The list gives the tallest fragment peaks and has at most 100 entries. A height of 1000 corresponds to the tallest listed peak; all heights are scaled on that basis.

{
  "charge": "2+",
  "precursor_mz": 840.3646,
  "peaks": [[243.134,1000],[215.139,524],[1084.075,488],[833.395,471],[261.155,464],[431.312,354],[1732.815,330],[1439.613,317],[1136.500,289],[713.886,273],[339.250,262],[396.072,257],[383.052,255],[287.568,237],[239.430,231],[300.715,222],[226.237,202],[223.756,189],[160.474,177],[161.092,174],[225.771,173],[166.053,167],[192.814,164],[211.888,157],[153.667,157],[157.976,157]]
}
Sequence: LETSDGDEEGSAEVNK (60%)
Neutral mass: 1678.715 Da
What each peak is: 261.155 (y2), 833.395 (y8), 243.134 (b2), 215.139 (a2)

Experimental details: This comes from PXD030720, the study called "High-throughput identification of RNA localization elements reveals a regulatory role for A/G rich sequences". The sample analysed here came from Mus musculus. Sample details: material: RNA pull-down eluate from differentiated neuronal cell lysate; extract: desthiobiotinylated RNA affinity purification. Peptides were generated by digestion with trypsin. Run on Q Exactive HF. Multiply charged fragments may be listed at their singly charged m/z, since the data were charge-deconvoluted.